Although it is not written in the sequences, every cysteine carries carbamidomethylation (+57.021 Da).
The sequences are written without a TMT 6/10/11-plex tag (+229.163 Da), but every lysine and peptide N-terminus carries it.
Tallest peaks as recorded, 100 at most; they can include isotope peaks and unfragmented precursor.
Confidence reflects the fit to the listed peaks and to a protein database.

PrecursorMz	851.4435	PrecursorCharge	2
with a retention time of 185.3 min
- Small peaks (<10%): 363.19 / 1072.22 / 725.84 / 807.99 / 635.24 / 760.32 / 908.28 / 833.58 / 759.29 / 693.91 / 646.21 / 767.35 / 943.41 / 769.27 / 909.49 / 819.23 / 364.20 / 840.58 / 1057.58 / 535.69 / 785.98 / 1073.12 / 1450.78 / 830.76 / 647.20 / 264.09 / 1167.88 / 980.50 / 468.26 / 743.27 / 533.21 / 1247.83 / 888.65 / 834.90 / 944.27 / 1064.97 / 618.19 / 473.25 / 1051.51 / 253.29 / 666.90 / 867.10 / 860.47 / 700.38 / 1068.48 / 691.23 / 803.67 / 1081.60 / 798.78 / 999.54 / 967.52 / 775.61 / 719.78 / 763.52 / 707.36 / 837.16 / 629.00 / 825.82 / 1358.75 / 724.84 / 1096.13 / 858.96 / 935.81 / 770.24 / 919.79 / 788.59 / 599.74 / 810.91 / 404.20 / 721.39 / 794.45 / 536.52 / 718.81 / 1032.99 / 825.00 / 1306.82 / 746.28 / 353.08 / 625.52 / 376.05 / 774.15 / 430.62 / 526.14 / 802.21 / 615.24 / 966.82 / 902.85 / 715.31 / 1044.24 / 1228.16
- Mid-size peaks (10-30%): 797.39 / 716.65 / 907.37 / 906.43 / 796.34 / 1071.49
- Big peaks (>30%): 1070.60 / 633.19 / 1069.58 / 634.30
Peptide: DMGLLFYPPSVSF (confidence 99%)
Modifications: only the fixed ones
Mass error: +2.2 ppm
Bonds covered: 4 of 12
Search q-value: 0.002
Protein match: Nodal modulator 3 (PAPYR_3891, A0ABQ8UQM5)
Position in protein: 715-727
Peptide ends: one end was not made by the enzyme
Assignments: y6 = 633.19, b7 = 1069.58, b6 = 906.43, y7 = 796.34, b5 = 759.29, b4 = 646.21, y8 = 943.41, y8 iso1 = 944.27

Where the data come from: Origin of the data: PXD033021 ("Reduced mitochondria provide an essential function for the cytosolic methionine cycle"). The sample comes from Paratrimastix pyriformis. The sample: material: cells; tmt channels: differential centrifugation subcellular fractions (LOPIT). Peptides were produced with trypsin as the protease. Mass spectrometer: Orbitrap Fusion. Fragmentation method: CID. Fragments were measured at unit resolution, so match them within 0.5 m/z.